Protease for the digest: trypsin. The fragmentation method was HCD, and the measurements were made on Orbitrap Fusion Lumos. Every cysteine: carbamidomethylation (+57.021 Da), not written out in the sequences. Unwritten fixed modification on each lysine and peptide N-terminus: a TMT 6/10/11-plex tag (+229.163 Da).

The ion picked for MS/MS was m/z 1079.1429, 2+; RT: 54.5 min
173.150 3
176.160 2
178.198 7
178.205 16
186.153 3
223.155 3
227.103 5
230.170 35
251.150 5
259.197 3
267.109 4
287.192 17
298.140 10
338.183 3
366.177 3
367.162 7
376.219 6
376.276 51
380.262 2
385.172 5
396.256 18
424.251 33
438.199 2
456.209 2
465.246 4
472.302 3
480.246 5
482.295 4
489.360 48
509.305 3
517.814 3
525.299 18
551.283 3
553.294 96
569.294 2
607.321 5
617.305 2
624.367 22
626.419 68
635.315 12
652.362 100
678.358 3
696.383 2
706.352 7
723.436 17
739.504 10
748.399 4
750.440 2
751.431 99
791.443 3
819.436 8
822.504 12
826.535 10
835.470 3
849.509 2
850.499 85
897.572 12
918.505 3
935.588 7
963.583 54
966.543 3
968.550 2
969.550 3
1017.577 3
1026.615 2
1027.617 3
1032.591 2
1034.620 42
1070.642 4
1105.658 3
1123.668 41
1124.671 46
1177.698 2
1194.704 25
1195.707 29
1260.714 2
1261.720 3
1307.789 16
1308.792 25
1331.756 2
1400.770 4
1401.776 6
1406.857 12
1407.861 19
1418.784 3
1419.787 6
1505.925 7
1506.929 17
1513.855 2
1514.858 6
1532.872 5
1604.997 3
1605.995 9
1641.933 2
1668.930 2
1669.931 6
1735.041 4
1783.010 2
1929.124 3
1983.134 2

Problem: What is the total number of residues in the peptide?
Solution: 16 residues long.

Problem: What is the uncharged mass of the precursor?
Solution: 2156.271 Da = 2 × (m/z − 1.00728).

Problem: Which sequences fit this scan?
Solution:
1. GHEVVVIAPEASIHIK | confident

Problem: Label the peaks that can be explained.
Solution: 223.155 (internal IH-CO), 227.103 (internal PE), 230.170 (cleaved tag), 251.150 (internal IH), 259.197 (a1), 267.109 (internal HE), 287.192 (b1), 298.140 (internal APE), 338.183 (internal SIH), 366.177 (internal HEV), 376.276 (y1), 385.172 (internal PEAS), 396.256 (a2), 424.251 (b2), 465.246 (internal HEVV), 489.360 (y2), 517.814 (b8 2+), 525.299 (a3), 553.294 (b3), 624.367 (a4), 626.419 (y3), 635.315 (internal PEASIH), 652.362 (b4), 723.436 (a5), 739.504 (y4), 751.431 (b5), 822.504 (a6), 826.535 (y5), 850.499 (b6), 897.572 (y6), 935.588 (a7), 963.583 (b7), 1026.615 (y7), 1034.620 (b8), 1105.658 (y8-H2O), 1123.668 (y8), 1124.671 (y8 M+1), 1194.704 (y9), 1195.707 (y9 M+1), 1260.714 (b10), 1261.720 (b10 M+1), 1307.789 (y10), 1308.792 (y10 M+1), 1331.756 (b11), 1400.770 (b12-H2O), 1401.776 (b12-H2O M+1), 1406.857 (y11), 1407.861 (y11 M+1), 1418.784 (b12), 1419.787 (b12 M+1), 1505.925 (y12), 1513.855 (b13-H2O), 1604.997 (y13), 1668.930 (b14)

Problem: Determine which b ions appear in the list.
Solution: b1, b2, b3, b4, b5, b6, b7, b8, b10, b11, b12 and b14.